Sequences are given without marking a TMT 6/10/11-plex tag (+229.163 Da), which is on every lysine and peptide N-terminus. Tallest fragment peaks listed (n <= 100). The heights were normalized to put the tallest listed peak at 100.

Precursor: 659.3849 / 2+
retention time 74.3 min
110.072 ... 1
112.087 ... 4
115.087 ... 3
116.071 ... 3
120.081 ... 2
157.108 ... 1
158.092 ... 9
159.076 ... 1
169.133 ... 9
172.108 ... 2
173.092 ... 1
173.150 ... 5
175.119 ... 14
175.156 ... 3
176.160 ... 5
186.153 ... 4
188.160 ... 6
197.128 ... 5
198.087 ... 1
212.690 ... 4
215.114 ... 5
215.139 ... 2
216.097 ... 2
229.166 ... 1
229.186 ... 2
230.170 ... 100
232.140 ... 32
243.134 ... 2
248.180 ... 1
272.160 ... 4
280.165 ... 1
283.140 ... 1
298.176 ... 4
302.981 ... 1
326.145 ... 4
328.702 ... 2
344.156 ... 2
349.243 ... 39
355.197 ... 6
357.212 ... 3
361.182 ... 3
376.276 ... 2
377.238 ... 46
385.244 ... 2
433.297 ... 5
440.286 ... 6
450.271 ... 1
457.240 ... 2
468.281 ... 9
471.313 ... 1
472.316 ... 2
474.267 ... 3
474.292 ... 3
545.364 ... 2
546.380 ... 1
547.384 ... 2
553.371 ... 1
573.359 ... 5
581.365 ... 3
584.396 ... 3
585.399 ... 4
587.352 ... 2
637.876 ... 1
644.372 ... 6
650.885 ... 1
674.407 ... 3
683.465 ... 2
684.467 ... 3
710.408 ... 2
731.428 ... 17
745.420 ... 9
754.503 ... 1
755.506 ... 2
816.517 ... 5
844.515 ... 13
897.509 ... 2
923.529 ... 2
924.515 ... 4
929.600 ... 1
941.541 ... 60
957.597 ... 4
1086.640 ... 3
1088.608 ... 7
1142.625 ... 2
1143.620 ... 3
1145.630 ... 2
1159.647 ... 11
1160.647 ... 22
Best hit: FPVTGLIEGR
Probability: 99%
Formula: C58[13C]4H101N14[15N]O16
Precursor error: -7.8 ppm
Intensity explained: 76%
Bonds covered: 9 of 9
Protein's organism: Equus caballus
Neutral mass: 1316.755 Da
Ion assignments: y1 = 175.119; y2 = 232.140; y3 = 361.182; y4 = 474.267; y5 = 587.352; y6 = 644.372; y7 = 745.420; y9 = 941.541; b1 = 377.238; b2 = 474.292; b3 = 573.359; b4 = 674.407; b5 = 731.428; b6 = 844.515; b7 = 957.597; b8 = 1086.640; y1-H2O = 157.108; y1-NH3 = 158.092; y2-NH3 = 215.114; y3-NH3 = 344.156; y4-NH3 = 457.240; y9-H2O = 923.529; y9-NH3 = 924.515; a1 = 349.243; a3 = 545.364; a6 = 816.517; a7 = 929.600; int TG = 159.076; int PV-CO = 169.133; int PV = 197.128; int IE-CO = 215.139; int IE = 243.134; int TGL = 272.160; int PVT-H2O = 280.165; int PVT = 298.176; int PVTG = 355.197; int TGLI = 385.244; int PVTGL = 468.281; int PVTGLI = 581.365; immonium R-NH3 = 112.087; immonium F = 120.081; whole tag = 230.170
Probable co-eluting peptide: ALGIVAATGVNTEIGK, charge 3, m/z 658.06; its peaks: y1 = 376.276; y2 = 433.297; b3 = 471.313; y3 = 546.380; b4 = 584.396; b5 = 683.465; b6 = 754.503

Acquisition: Sample source (organism): Equus caballus. Sample details: strain: Warmblood; material: gluteus medius muscle; mixed groups: myofibrillar myopathy and control horses in one TMT10 set; extract: RIPA buffer protein extract, tryptic peptides. Digestion was done with trypsin. MS used: Q Exactive HF.